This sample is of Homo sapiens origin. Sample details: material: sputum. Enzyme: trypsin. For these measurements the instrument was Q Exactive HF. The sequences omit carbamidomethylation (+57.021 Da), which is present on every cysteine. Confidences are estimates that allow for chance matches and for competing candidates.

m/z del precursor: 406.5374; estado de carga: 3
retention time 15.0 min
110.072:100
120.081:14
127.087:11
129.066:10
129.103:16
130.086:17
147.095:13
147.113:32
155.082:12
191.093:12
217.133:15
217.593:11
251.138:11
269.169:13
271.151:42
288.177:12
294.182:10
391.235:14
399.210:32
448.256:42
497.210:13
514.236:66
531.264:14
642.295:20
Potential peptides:
1. RNQDQQGPFK (confidence 99%)
PTMs: none
Molecular formula: C51H80N18O17
Calculated mass: 1216.5949 Da
Bond coverage: 8 of 9
From protein: Mucin-5AC (MUC5AC, P98088)
Organism: Homo sapiens
Residues whose order the peaks leave open: R1-N2
Peak labels:
- 120.08: immonium F
- 127.09: GP-28 internal
- 129.10: y1-18
- 130.09: y1-17
- 147.11: y1
- 155.08: GP internal
- 271.15: b2
- 294.18: y2
- 391.24: y3
- 399.21: b3
- 448.26: y4
- 497.21: b4-17
- 514.24: b4
- 642.30: b5